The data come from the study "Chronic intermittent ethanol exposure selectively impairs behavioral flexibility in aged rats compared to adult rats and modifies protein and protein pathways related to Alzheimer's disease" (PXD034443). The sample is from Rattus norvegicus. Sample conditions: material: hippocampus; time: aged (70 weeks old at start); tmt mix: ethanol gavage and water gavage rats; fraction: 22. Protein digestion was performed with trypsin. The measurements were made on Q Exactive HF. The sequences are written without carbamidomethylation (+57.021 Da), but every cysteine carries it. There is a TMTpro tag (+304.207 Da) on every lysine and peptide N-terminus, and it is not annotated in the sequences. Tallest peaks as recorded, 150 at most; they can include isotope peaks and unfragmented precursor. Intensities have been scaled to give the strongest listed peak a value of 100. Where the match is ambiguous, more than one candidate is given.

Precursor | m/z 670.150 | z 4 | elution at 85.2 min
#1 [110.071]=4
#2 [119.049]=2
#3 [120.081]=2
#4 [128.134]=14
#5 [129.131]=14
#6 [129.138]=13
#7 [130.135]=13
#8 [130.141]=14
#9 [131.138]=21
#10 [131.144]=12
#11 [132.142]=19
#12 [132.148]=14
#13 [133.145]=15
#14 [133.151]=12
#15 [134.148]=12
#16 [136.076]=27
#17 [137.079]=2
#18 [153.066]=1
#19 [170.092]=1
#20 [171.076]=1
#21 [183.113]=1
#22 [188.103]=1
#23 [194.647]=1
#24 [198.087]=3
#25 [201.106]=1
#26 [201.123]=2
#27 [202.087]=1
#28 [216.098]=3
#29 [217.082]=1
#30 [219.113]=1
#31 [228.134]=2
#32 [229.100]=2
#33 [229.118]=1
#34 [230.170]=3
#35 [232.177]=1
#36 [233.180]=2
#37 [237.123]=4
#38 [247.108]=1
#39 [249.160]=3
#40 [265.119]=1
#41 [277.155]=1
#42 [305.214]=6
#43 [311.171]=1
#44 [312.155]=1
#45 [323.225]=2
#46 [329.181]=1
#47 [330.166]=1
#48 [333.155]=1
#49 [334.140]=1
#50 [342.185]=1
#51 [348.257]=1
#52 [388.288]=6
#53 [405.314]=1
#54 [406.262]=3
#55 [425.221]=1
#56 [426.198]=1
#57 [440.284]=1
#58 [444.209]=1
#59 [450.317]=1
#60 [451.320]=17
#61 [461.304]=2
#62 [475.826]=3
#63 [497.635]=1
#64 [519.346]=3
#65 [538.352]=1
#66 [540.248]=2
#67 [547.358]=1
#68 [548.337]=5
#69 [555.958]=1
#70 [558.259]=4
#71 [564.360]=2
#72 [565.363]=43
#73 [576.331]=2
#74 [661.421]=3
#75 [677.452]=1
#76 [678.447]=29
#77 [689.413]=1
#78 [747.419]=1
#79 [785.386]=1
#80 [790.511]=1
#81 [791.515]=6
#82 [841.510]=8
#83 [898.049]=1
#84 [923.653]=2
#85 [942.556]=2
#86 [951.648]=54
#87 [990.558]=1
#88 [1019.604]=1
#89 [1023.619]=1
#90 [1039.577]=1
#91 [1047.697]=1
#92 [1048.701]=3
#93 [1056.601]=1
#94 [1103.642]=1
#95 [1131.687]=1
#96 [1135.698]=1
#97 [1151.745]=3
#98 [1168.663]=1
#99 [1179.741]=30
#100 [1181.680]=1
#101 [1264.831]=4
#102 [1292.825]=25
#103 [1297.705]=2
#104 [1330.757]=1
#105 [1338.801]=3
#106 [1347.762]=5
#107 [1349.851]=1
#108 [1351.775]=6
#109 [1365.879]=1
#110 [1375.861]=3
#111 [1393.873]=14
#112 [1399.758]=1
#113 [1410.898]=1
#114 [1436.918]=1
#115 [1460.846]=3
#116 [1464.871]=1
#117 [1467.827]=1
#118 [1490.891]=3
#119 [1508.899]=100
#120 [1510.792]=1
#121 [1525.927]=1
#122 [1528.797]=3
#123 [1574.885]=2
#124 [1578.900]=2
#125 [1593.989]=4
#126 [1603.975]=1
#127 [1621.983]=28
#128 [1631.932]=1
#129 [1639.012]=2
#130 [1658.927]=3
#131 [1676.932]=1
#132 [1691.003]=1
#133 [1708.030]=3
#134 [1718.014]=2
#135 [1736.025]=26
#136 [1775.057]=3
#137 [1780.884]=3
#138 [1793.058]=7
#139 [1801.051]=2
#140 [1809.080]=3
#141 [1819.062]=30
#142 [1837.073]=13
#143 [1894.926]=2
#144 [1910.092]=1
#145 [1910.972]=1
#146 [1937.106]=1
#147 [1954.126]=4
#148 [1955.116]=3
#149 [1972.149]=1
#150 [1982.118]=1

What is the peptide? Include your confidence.
TIKPMLTDLNTYLNK (prob. 0.99)

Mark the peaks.
y1	451.32
y2	565.36
y3	678.45
y4	841.51
y5	942.56
y6	1056.60
b1	406.26
b2	519.35
b3	951.65
b4	1048.70
b5	1179.74
b6	1292.83
b7	1393.87
b8	1508.90
b9	1621.98
b10	1736.03
b11	1837.07
y2-NH3	548.34
y3-NH3	661.42
y6-NH3	1039.58
b7-H2O	1375.86
b8-H2O	1490.89
b9-H2O	1603.98
b10-H2O	1718.01
b11-H2O	1819.06
b12-H2O	1982.12
a3	923.65
a5	1151.75
a6	1264.83
a7	1365.88
a9	1593.99
a10	1708.03
a11	1809.08
internal NT-CO	188.10
internal NT-H2O	198.09
internal PM-CO	201.11
internal DL-CO	201.12
internal NT	216.10
internal TD	217.08
internal LN	228.13
internal PM	229.10
internal DL	229.12
internal TY-CO	237.12
internal TY-H2O	247.11
internal YL-CO	249.16
internal TY	265.12
internal YL	277.16
internal LNT-H2O	311.17
internal LTD-H2O	312.16
internal LNT	329.18
internal LTD	330.17
internal PML	342.19
internal TDLN	444.21
internal PMLTD	558.26
Y immonium	136.08
intact tag	305.21
reporter ion	128.13
reporter ion	129.13
reporter ion	129.14
reporter ion	130.14
reporter ion	130.14
reporter ion	131.14
reporter ion	131.14
reporter ion	132.14
reporter ion	132.15
reporter ion	133.15
reporter ion	133.15
reporter ion	134.15
Y immonium+i	137.08

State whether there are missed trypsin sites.
Missed sites: 0.

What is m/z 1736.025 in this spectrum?
That peak, m/z 1736.025, is b10: the first 10 residues (TIKPMLTDLN), charge 1+.